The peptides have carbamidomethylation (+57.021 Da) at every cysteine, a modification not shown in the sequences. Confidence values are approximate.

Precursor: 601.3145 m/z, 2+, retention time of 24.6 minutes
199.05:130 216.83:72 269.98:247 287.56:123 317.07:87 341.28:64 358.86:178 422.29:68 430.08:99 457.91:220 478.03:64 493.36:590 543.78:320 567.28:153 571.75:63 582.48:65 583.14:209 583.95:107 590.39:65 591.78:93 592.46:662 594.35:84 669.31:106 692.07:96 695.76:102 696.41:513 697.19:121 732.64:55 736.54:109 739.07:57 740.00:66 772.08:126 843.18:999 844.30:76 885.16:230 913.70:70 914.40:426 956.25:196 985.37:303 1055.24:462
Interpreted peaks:
* 843.18 = y(7)
* 592.46 = parent-H2O^2
* 493.36 = y(9)^2
* 696.41 = y(6)
* 1055.24 = b(10)
* 914.40 = y(8)
* 543.78 = y(10)^2
* 985.37 = y(9)
* 269.98 = b(3)-H2O
* 885.16 = b(8)
* 457.91 = y(8)^2
* 956.25 = b(9)
* 358.86 = b(4)
* 567.28 = y(5)
* 199.05 = b(2)-H2O
* 772.08 = b(7)
* 430.08 = y(4)
* 317.07 = y(3)
* 844.30 = y(7) M+1
* 216.83 = b(2)
* 422.29 = y(7)^2
* 478.03 = a(5)
Proposed peptide: DTAAFEHIAVK [0.99]
Chemical formula: C54H84N14O17
Calculated mass: 1200.6139 Da
Error: +0.5 ppm
Bonds covered: 10 of 10
From protein: V/A-type H+-transporting ATPase subunit I (C8U37_101249, A0A2T5IRF8)
Species: Trichococcus patagoniensis
Observed mass: 1200.614 Da
Residues whose order the peaks leave open: none

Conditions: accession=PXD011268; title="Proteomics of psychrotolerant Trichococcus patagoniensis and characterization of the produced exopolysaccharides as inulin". The sample derives from Trichococcus patagoniensis. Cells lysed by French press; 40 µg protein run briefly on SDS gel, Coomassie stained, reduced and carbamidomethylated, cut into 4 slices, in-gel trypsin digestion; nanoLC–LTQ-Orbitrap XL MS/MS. Recorded for this sample: strain: DSM 18806T; material: cells; treatment: growth at 30 °C; extract: French press lysate, in-gel tryptic digest; fraction: gel slice a. Proteins were cut into peptides with trypsin. These are CID spectra. Low-resolution MS/MS; allow 0.5 m/z on fragment masses.